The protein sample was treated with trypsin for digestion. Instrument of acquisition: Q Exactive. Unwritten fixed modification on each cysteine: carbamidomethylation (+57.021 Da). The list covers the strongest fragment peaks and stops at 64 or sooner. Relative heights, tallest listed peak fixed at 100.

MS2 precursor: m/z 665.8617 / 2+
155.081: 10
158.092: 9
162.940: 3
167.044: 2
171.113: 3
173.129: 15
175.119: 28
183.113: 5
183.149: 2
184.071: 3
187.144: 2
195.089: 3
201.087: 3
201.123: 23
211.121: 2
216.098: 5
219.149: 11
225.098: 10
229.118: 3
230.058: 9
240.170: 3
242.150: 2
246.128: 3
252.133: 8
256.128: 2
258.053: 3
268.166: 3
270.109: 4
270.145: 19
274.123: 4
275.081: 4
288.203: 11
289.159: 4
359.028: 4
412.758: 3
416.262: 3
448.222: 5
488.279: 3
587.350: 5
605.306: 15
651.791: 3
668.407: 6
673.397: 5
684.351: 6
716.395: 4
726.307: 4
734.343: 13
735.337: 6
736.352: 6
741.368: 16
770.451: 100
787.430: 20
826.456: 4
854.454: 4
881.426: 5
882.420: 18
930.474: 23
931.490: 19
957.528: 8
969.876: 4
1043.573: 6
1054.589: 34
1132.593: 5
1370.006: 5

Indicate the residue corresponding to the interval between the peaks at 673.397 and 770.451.
The gap equals 97.054 and corresponds to proline (P), which has a residue mass of 97.053.

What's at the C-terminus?
That is arginine (R).

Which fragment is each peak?
158.092 is y1-NH3 | 171.113 is internal AV | 173.129 is a2 | 175.119 is y1 | 183.113 is b2-H2O | 201.123 is b2 | 242.150 is internal LQ | 246.128 is internal LC-CO | 256.128 is internal PSA | 270.145 is b3-H2O | 274.123 is internal LC | 416.262 is y3 | 673.397 is y6 | 770.451 is y7 | 930.474 is y8 | 1043.573 is y9

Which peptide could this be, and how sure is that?
LSSLCPSAVLQR
Certainty: high
Other possibilities: -

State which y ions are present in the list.
y1, y3, y6, y7, y8 and y9.

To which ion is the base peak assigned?
The peak at m/z 770.451 comes from y7, that is, the last 7 residues (PSAVLQR), charge 1+.

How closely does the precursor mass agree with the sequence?
Expected m/z 665.8610; deviation +1.0 ppm.